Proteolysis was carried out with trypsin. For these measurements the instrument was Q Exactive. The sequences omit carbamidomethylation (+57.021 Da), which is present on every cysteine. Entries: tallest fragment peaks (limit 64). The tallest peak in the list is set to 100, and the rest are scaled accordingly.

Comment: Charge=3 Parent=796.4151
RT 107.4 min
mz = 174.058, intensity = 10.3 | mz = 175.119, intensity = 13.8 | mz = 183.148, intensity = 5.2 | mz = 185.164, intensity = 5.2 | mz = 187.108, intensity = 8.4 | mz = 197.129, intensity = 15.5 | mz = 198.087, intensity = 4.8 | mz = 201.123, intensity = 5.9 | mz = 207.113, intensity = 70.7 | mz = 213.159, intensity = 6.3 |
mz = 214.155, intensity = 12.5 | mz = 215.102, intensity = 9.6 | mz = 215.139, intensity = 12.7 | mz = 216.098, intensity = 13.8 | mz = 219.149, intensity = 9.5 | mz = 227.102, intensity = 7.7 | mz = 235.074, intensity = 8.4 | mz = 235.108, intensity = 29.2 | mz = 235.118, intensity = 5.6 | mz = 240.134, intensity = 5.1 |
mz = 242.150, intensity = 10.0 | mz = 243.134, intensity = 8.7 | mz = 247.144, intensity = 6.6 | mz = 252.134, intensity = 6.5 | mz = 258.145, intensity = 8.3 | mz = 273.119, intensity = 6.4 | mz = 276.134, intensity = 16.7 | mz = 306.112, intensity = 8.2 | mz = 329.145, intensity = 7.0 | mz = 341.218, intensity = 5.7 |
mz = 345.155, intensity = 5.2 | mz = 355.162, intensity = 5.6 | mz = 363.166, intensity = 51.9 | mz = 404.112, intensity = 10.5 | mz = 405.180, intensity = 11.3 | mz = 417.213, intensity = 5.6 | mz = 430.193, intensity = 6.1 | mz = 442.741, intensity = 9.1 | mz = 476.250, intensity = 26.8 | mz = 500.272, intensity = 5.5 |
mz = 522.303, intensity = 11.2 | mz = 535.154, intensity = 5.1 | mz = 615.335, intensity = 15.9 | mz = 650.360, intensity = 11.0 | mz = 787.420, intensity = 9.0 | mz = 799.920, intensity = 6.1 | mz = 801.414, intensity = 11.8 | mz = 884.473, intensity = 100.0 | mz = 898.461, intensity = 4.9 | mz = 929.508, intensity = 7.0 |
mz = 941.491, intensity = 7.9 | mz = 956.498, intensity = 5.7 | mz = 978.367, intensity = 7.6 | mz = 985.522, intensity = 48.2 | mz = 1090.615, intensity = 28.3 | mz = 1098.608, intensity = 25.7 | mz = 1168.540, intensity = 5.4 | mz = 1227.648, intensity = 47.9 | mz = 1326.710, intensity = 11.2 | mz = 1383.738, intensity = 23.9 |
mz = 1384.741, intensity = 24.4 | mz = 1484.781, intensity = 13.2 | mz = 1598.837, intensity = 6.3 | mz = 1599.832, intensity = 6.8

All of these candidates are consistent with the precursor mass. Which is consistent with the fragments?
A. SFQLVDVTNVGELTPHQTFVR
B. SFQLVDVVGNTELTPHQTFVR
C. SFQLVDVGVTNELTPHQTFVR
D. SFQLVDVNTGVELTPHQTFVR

D, SFQLVDVNTGVELTPHQTFVR. Compare the matched b and y ions: 16 for A, 15 for B, 15 for C and 18 for D.

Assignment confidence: 99%
Ion assignments:
884.473: y7
207.113: a2
363.166: b3
985.522: y8
1227.648: y10
235.108: b2
476.250: b4
1098.608: y9
1384.741: y12 M+1
1383.738: y12
276.134: int FQ
197.129: int LT-H2O
175.119: y1
216.098: int NT
1484.781: y13
215.139: int LT
214.155: int QL-CO
1326.710: y11
522.303: y4
650.360: y5
242.150: int QL
215.102: int VD
219.149: int FV-CO
442.741: y7^2
787.420: y6
243.134: int EL
187.108: int VD-CO
258.145: int TGV
329.145: int DVN
1599.832: y14 M+1
247.144: int FV
273.119: int NTG
1598.837: y14
213.159: int LV
430.193: int DVNT
799.920: y14^2
341.218: int QLV
956.498: y17^2
235.118: int PH
345.155: b3-H2O
185.164: int LV-CO
240.134: int TGV-H2O
898.461: y16-NH3^2
198.087: int NT-H2O